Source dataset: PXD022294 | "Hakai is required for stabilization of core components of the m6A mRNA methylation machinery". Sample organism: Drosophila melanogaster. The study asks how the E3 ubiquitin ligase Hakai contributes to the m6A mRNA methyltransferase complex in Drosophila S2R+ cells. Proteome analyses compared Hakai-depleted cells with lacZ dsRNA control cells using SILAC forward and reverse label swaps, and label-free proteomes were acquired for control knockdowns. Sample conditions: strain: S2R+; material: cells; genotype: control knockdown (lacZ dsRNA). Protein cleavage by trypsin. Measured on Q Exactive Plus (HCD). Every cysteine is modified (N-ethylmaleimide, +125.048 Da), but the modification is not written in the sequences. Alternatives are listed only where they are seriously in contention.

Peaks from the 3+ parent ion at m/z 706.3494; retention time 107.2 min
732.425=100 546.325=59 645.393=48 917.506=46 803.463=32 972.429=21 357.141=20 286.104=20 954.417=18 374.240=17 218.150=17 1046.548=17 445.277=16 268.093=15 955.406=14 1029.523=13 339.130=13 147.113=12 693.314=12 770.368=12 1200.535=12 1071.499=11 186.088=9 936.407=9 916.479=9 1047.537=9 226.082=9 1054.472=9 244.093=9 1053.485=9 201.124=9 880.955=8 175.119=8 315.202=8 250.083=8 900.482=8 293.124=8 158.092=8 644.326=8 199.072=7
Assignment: [Acetyl]-ENAADKVSDVENASVTAGVAK (toss-up, 55%); something unlisted (toss-up, 45%)
Fragment annotation:
732.425=100[y8] 546.325=59[y6] 645.393=48[y7] 917.506=46[y10] 803.463=32[y9] 972.429=21[b9] 357.141=20[b3] 286.104=20[b2] 954.417=18[b9-H2O] 374.240=17[y4] 218.150=17[y2] 1046.548=17[y11] 445.277=16[y5] 268.093=15[b2-H2O] 955.406=14[b9-NH3] 1029.523=13[y11-NH3] 339.130=13[b3-H2O] 147.113=12[y1] 693.314=12[b13++] 770.368=12[b7] 1200.535=12[b11] 1071.499=11[b10] 186.088=9[int(NA)] 936.407=9[unknown] 916.479=9[y19++] 1047.537=9[unknown] 226.082=9[int(EN-H2O)] 1054.472=9[b10-NH3] 244.093=9[int(EN)] 1053.485=9[b10-H2O] 201.124=9[y2-NH3] 880.955=8[y18++] 175.119=8[unknown] 315.202=8[int(KVS)] 250.083=8[unknown] 900.482=8[y10-NH3] 293.124=8[unknown] 158.092=8[int(NA-CO)] 644.326=8[unknown] 199.072=7[unknown]